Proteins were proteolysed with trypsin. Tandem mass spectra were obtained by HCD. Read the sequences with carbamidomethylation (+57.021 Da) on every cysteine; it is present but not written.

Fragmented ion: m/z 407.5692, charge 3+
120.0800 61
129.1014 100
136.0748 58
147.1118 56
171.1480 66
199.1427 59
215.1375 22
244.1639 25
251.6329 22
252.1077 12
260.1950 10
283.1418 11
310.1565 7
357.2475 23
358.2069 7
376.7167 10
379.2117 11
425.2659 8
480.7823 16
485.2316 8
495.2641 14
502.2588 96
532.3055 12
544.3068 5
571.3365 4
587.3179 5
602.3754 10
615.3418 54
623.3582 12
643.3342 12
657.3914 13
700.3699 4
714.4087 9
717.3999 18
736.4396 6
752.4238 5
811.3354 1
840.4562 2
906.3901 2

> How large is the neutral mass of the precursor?
First m/z − 1.00728, then × 3: 1219.686 Da.

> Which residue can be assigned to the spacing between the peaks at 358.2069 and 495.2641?
The spacing comes out at 137.0572. That corresponds to histidine (H), residue mass 137.0589.

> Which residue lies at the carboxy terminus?
K, that is, lysine.

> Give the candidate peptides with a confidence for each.
ELELLKHNPK
How sure: 0.99

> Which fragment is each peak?
y1-H2O 129.1014, y1 147.1118, a2 215.1375, y2 244.1639, y3 358.2069, y7^2 425.2659, y8-H2O^2 480.7823, y4 495.2641, y5 623.3582, y6 736.4396

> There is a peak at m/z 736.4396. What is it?
Ion y6 is the peak at m/z 736.4396: the last 6 residues (LKHNPK), charge 1+.

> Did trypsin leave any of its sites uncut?
1, after K6.